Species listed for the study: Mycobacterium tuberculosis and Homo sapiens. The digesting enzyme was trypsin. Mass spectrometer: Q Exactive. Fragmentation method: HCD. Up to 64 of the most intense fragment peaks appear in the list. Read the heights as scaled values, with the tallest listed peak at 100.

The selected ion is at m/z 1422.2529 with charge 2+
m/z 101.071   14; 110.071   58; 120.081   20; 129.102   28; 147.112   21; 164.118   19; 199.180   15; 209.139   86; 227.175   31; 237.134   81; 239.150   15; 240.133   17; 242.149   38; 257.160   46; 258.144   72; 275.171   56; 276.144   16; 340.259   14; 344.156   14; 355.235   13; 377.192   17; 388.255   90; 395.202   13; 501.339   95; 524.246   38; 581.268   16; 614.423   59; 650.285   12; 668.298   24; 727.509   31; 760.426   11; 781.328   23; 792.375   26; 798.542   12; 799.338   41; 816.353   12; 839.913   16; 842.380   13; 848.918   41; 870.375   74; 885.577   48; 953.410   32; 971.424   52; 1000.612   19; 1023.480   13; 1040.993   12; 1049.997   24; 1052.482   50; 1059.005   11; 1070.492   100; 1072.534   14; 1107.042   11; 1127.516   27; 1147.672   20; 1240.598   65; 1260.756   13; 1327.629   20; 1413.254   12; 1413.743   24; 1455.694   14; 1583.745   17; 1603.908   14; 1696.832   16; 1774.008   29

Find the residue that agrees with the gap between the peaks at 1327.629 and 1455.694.
The observed gap, 128.065, agrees with the residue mass of glutamine (Q), 128.059.

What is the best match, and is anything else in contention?
HVGTEGSMATVGLSQQLFDSALLLLQK
Conf.: confident

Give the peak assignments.
y(1) at 147.112; y(2) at 275.171; y(3) at 388.255; y(4) at 501.339; y(5) at 614.423; y(6) at 727.509; y(7) at 798.542; y(8) at 885.577; y(9) at 1000.612; y(10) at 1147.672; y(11) at 1260.756; y(14) at 1603.908; y(16) at 1774.008; b(2) at 237.134; b(4) at 395.202; b(5) at 524.246; b(6) at 581.268; b(7) at 668.298; b(8) at 799.338; b(9) at 870.375; b(10) at 971.424; b(11) at 1070.492; b(12) at 1127.516; b(13) at 1240.598; b(14) at 1327.629; b(15) at 1455.694; b(16) at 1583.745; b(16)++ at 792.375; b(17) at 1696.832; b(17)++ at 848.918; b(20)++ at 1023.480; b(21)++ at 1059.005; y(1)-H2O at 129.102; y(2)-H2O at 257.160; y(2)-NH3 at 258.144; b(3)-H2O at 276.144; b(4)-H2O at 377.192; b(7)-H2O at 650.285; b(8)-H2O at 781.328; b(10)-H2O at 953.410; b(11)-H2O at 1052.482; b(17)-H2O++ at 839.913; b(21)-H2O++ at 1049.997; a(2) at 209.139; a(9) at 842.380; prec-H2O++ at 1413.254; prec-NH3++ at 1413.743; internal LL-CO at 199.180; internal LL at 227.175; internal QL at 242.149; internal LLL at 340.259; internal SQQ at 344.156; internal LLQ at 355.235; immonium Q at 101.071; immonium H at 110.071; immonium F at 120.081